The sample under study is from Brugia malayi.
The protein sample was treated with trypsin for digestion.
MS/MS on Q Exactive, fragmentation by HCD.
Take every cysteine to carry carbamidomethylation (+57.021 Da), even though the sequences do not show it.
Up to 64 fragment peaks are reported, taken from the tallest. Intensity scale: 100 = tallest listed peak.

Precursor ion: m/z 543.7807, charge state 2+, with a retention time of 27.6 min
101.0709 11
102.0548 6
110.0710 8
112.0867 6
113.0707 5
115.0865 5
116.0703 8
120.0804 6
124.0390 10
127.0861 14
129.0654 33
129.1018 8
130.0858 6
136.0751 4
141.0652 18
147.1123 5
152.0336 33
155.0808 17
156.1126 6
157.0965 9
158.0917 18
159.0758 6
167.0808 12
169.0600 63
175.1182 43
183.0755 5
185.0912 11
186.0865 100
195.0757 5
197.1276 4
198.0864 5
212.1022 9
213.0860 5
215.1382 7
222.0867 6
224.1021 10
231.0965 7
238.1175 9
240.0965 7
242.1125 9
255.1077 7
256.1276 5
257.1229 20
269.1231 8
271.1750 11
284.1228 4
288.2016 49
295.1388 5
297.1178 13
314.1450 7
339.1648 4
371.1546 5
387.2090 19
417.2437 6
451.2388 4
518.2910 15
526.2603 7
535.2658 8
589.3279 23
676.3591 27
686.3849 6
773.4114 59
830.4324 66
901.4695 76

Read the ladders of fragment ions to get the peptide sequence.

The 2+ precursor at m/z 543.7807 corresponds to a neutral mass of 1085.547 Da.

The y-ion series, read from the C-terminus, with a start of 19.018 (water plus a proton):
y1 175.1182: +156.1004 = R
y2 288.2016: +113.0834 = L/I
y3 417.2437: +129.0421 = E
y4 518.2910: +101.0473 = T
y5 589.3279: +71.0369 = A
y6 676.3591: +87.0312 = S
y7 773.4114: +97.0523 = P
y8 830.4324: +57.0210 = G
y9 901.4695: +71.0371 = A
From the end of the y ladder to the whole peptide (MH+): 185.08 = a gap, perhaps A + N, or G + Q

Reading the b ions from the N-terminus, with a proton (1.007) as the start:
b2 186.0865: +185.0792 = a gap, perhaps A + N, or G + Q
b3 257.1229: +71.0364 = A
b4 314.1450: +57.0221 = G

Partial sequence: [185.0792 Da]AGPSATELR. I and L are not distinguished.

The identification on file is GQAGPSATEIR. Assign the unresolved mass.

GQ accounts for the 185.0792 gap (calc. 185.080).
Calculated mass 1085.547 Da; observed 1085.547 Da.

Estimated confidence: very strong
Peaks accounted for:
186.0865	b2+
901.4695	y9+
830.4324	y8+
169.0600	b2-NH3+
773.4114	y7+
288.2016	y2+
175.1182	y1+
129.0654	internal AG
676.3591	y6+
589.3279	y5+
257.1229	b3+
387.2090	y7++
141.0652	internal SA-H2O
158.0917	a2+
155.0808	internal GP
518.2910	y4+
127.0861	internal GP-CO
297.1178	b4-NH3+
167.0808	internal PS-H2O
271.1750	y2-NH3+
101.0709	imm Q
185.0912	internal PS
224.1021	internal GPS-H2O
157.0965	internal PS-CO
242.1125	internal GPS
238.1175	internal PSA-H2O
535.2658	precursor-NH3++
240.0965	b3-NH3+
314.1450	b4+
231.0965	internal TE
102.0548	imm E
159.0758	internal SA
417.2437	y3+
112.0867	imm R-NH3
213.0860	internal TE-H2O
256.1276	internal PSA
451.2388	y9++